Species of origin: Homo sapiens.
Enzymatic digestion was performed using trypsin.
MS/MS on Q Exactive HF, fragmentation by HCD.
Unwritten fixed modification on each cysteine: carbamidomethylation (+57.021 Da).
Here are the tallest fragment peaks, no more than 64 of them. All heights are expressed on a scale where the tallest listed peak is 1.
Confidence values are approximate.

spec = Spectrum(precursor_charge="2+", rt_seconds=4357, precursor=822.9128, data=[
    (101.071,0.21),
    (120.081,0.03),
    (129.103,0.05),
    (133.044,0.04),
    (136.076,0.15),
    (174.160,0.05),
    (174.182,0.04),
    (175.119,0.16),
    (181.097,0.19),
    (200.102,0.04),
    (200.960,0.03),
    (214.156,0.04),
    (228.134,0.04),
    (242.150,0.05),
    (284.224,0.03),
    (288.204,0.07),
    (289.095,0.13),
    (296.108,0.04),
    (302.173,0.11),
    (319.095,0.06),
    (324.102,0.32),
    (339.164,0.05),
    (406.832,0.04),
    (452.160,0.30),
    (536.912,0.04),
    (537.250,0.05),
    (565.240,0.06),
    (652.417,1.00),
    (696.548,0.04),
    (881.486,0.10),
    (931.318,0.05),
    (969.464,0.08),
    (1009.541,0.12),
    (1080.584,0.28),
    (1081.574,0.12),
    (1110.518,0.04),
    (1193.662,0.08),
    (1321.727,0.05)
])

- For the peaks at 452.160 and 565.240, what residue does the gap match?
  Here the gap is 113.080, a match for leucine or isoleucine (L/I) with its residue mass of 113.084.

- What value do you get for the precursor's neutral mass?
  A neutral mass of 1643.811 Da follows from (m/z − 1.00728) × 2.

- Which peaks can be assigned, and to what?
  y6+ 652.417, b2+ 324.102, b3+ 452.160, y10+ 1080.584, Imm-Q 101.071, y1+ 175.119, Imm-Y 136.076, CQ internal 289.095, y9+ 1009.541, y8+ 881.486, y11+ 1193.662, y2+ 288.204, b4+ 565.240, a4+ 537.250, y12+ 1321.727, QI internal 242.150, Imm-C(cam) 133.044, a2+ 296.108, QI-CO internal 214.156, AQ internal 200.102

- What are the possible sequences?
  YCQIAQNDPGPILR, probability 99%

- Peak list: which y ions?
  y1, y2, y6, y8, y9, y10, y11 and y12.

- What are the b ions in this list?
  b2, b3 and b4.